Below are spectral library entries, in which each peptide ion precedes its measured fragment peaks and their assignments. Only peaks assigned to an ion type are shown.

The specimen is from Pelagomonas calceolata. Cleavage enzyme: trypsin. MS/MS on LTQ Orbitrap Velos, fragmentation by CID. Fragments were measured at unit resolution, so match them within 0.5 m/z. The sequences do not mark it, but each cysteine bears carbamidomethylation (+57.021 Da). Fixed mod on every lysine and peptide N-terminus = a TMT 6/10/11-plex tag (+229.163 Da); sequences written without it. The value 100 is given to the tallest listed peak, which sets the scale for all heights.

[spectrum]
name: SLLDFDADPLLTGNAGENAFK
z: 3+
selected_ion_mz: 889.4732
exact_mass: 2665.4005
|| M/Z || abundance [%] || label ||
|| 376.2 || 35 || y1 ||
|| 523.3 || 45 || y2 ||
|| 594.4 || 17 || y3 ||
|| 602.5 || 51 || b9++ ||
|| 619.5 || 9 || y10++ ||
|| 659.1 || 33 || b10++ ||
|| 708.5 || 37 || y4 ||
|| 709.5 || 12 || y4 iso1 ||
|| 715.4 || 17 || b11++ ||
|| 766.3 || 31 || b12++ ||
|| 781.2 || 23 || y13++ ||
|| 805.6 || 9 || b5 ||
|| 837.5 || 16 || y5 ||
|| 965.6 || 11 || y7 ||
|| 991.5 || 16 || b7 ||
|| 1005.2 || 12 || y17++ ||
|| 1072.9 || 100 || b19++ ||
|| 1106.6 || 83 || b8 ||
|| 1107.6 || 36 || b8 iso1 ||
|| 1136.6 || 22 || y9 ||
|| 1146.0 || 10 || b20++ ||
|| 1237.7 || 12 || y10 ||
|| 1316.7 || 24 || b10 ||
|| 1317.8 || 12 || b10 iso1 ||
|| 1429.8 || 24 || b11 ||
|| 1430.9 || 12 || b11 iso1 ||
|| 1530.9 || 9 || b12 ||
Certainty: 0.99

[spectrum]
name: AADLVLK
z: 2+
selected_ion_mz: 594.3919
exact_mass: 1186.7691
|| M/Z || abundance [%] || label ||
|| 273.2 || 8 || a1 ||
|| 301.2 || 16 || b1 ||
|| 372.2 || 10 || b2 ||
|| 376.3 || 54 || y1 ||
|| 377.2 || 10 || y1 iso1 ||
|| 487.3 || 100 || b3 ||
|| 488.3 || 23 || b3 iso1 ||
|| 489.4 || 44 || y2 ||
|| 490.5 || 16 || y2 iso1 ||
|| 600.4 || 18 || b4 ||
|| 699.5 || 35 || b5 ||
|| 700.5 || 12 || b5 iso1 ||
|| 701.5 || 72 || y4 ||
|| 794.5 || 8 || b6-H2O ||
|| 816.5 || 14 || y5 ||
|| 887.6 || 11 || y6 ||
Certainty: 0.99

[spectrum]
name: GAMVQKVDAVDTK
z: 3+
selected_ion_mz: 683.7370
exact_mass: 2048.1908
|| M/Z || abundance [%] || label ||
|| 376.3 || 6 || y1 ||
|| 477.4 || 29 || y2 ||
|| 478.4 || 5 || y2 iso1 ||
|| 537.3 || 6 || b6++ ||
|| 586.9 || 12 || b7++ ||
|| 588.5 || 5 || b4 ||
|| 592.4 || 7 || y3 ||
|| 644.7 || 100 || b8++ ||
|| 716.6 || 2 || b5 ||
|| 729.6 || 7 || b10++ ||
|| 731.8 || 3 || y9++ ||
|| 762.5 || 27 || y5 ||
|| 763.5 || 8 || y5 iso1 ||
|| 781.2 || 3 || y10++ ||
|| 786.7 || 8 || b11++ ||
|| 877.5 || 6 || y6 ||
|| 976.7 || 2 || y7 ||
Certainty: 0.99

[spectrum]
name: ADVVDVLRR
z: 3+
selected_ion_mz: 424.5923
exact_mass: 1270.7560
|| M/Z || abundance [%] || label ||
|| 175.0 || 19 || y1 ||
|| 272.2 || 100 || y4++ ||
|| 301.2 || 10 || b1 ||
|| 314.2 || 6 || y2-NH3 ||
|| 329.8 || 6 || y5++ ||
|| 379.4 || 7 || y6++ ||
|| 427.3 || 6 || y3-NH3 ||
|| 428.8 || 6 || y7++ ||
|| 444.3 || 10 || y3 ||
|| 486.3 || 3 || y8++ ||
|| 515.3 || 22 || b3 ||
|| 516.4 || 7 || b3 iso1 ||
|| 549.4 || 26 || b8++ ||
|| 614.4 || 4 || b4 ||
|| 658.4 || 4 || y5 ||
|| 729.4 || 33 || b5 ||
|| 730.5 || 12 || b5 iso1 ||
Certainty: 0.99